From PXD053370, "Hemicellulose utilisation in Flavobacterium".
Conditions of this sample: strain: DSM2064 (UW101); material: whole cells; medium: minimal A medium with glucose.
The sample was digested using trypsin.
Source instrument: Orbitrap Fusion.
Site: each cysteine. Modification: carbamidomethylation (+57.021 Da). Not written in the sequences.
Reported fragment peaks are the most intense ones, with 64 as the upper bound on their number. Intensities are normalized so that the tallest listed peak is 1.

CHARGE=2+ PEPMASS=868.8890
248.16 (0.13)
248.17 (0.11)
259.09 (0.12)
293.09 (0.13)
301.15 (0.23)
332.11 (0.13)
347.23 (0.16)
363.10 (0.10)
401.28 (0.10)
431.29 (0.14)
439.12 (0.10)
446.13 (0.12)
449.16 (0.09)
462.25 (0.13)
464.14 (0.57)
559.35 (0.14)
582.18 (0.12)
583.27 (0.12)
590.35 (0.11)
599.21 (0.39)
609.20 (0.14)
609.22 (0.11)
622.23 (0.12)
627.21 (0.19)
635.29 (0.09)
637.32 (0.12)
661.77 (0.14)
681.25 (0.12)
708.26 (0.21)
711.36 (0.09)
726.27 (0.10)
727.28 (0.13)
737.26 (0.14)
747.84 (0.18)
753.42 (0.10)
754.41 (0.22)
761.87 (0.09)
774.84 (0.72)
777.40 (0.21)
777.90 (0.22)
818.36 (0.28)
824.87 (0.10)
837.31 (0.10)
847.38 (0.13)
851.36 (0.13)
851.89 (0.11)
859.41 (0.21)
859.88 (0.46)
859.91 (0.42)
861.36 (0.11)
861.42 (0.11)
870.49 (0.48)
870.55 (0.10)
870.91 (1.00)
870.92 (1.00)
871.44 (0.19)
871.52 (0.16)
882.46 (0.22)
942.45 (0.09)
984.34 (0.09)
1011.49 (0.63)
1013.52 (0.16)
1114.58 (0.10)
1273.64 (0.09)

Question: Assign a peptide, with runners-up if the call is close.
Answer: TSCDYVEEYKDVTK
Confidence in the match: very high
Alternative assignments: none

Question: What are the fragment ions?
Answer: y2 at 248.16, y3 at 347.23, internal SCD at 363.10, b4-H2O at 446.13, y4 at 462.25, b4 at 464.14, y5 at 590.35, a5 at 599.21, b5-H2O at 609.20, b5 at 627.21, y10^2 at 637.32, b6-H2O at 708.26, b6 at 726.27, y6 at 753.42, y12^2 at 774.84, y13^2 at 818.36, b7-H2O at 837.31, precursor-H2O^2 at 859.88, y7 at 882.46, b8 at 984.34, y8 at 1011.49, y10 at 1273.64